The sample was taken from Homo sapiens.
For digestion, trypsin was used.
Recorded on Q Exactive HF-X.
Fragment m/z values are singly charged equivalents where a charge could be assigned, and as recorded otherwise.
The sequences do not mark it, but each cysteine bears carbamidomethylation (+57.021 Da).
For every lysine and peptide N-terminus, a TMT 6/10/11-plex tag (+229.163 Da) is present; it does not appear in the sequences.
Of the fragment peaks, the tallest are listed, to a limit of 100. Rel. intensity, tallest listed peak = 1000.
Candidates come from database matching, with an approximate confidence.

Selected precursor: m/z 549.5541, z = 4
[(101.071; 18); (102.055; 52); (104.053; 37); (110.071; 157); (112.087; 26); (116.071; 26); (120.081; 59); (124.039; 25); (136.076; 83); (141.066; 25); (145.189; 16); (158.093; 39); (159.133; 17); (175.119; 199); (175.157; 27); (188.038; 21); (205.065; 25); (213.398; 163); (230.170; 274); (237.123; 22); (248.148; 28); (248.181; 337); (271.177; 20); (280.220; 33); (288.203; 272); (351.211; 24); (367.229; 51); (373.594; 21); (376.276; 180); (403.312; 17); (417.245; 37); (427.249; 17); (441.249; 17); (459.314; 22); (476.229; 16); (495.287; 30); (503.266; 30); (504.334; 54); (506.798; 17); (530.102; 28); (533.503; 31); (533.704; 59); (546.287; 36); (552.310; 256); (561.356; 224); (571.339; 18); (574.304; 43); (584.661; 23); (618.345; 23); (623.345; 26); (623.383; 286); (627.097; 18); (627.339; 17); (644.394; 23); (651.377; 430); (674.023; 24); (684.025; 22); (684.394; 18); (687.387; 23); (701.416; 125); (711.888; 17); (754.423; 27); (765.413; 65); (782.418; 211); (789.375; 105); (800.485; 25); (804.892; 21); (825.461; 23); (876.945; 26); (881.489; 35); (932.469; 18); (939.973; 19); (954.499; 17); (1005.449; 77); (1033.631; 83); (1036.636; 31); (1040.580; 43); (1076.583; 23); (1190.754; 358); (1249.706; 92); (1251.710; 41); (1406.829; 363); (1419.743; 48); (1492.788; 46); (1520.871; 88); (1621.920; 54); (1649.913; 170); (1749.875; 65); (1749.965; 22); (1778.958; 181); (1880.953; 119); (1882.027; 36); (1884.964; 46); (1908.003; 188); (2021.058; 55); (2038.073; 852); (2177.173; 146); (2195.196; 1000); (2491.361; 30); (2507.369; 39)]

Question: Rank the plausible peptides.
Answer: KMKDTDNEEEIR
Confidence in the match: 99%
Alternatives: none

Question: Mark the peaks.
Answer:
175.12,y1
288.20,y2
417.25,y3
546.29,y4
789.38,y6
1005.45,y8
804.89,y11++
1190.75,b4
1406.83,b6
1520.87,b7
1649.91,b8
825.46,b8++
1778.96,b9
1908.00,b10
954.50,b10++
158.09,y1-NH3
271.18,y2-NH3
1621.92,a8
2195.20,p
102.06,imm(E)
104.05,imm(M)
112.09,imm(R-NH3)
230.17,tag ion

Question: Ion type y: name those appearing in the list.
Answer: y1, y2, y3, y4, y6, y8 and y11.

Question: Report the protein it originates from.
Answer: Calmodulin-like protein 3 (CALML3, P27482), residues 76 to 87.

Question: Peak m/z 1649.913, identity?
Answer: The peak at m/z 1649.913 is assigned to b8, which represents the first 8 residues (KMKDTDNE), charge 1+.